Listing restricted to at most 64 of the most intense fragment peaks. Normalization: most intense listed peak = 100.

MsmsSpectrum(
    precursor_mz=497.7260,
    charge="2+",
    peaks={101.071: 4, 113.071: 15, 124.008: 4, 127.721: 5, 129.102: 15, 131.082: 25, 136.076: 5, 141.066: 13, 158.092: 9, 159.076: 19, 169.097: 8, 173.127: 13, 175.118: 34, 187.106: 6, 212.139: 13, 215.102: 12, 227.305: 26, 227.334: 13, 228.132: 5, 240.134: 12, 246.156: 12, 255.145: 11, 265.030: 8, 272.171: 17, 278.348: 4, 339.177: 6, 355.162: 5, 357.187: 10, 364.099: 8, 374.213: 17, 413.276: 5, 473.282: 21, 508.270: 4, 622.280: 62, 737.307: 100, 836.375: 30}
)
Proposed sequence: GTVDC[Methylthio]VQAR
Chance of being right: 0.99
Modified residues: methylthio (MMTS) blocking on C5 | Intensity explained: 72% | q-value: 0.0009 | Protein's organism: Homo sapiens | Observed mass: 993.437 Da
Assigned peaks:
imm Q	101.071
a2	131.082
b2-H2O	141.066
y1-NH3	158.092
b2	159.076
y1	175.118
internal VD-CO	187.106
internal VD	215.102
internal VQ	228.132
b3-H2O	240.134
y2	246.156
internal DC[Methylthio]	265.030
b4-H2O	355.162
y3-NH3	357.187
internal VDC[Methylthio]	364.099
y3	374.213
y4	473.282
y5	622.280
y6	737.307
y7	836.375

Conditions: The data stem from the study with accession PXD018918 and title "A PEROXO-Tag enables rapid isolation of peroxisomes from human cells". Organism: Homo sapiens. The study introduces a peroxisome-targeted 3XHA epitope tag (PEROXO-Tag) and an anti-HA immunoprecipitation workflow for rapid isolation of peroxisomes from HEK293T cells, characterised by proteomics. Conditions of this sample: strain: HEK293T; material: whole-cell lysate; extract: none (whole-cell digest); pool: Control-PEROXO and HA-PEROXO cells combined, high pH fractionated. Digested with trypsin. MS used: Q Exactive HF-X.